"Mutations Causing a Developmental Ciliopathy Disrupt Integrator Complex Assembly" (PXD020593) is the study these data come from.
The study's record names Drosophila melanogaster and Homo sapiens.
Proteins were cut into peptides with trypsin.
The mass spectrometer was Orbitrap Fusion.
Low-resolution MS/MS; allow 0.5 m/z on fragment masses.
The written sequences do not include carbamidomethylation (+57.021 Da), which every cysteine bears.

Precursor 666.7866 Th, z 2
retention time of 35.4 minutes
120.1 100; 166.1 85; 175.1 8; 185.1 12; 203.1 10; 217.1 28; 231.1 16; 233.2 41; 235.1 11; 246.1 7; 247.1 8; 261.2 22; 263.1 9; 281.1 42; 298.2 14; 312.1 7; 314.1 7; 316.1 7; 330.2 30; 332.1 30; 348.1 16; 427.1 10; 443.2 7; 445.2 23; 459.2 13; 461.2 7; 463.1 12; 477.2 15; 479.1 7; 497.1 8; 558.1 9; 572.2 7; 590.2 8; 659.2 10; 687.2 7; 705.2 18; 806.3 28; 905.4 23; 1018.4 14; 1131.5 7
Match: FLSELDMTDDF
Confidence: near certain, 99%
PTMs: none
Chemical formula: C59H85N11O22S
Intensity explained: 44%
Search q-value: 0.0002
Protein match: Replication factor C subunit 3 (RfC38, Q7KLW6)
Organism: Drosophila melanogaster
Peak assignments:
- 166.1: y1
- 281.1: y2
- 233.2: a2
- 330.2: b3-H2O
- 261.2: b2
- 705.2: b6
- 348.1: b3
- 477.2: b4
- 459.2: b4-H2O
- 263.1: y2-H2O
- 590.2: b5
- 497.1: y4
- 572.2: b5-H2O
- 479.1: y4-H2O
- 687.2: b6-H2O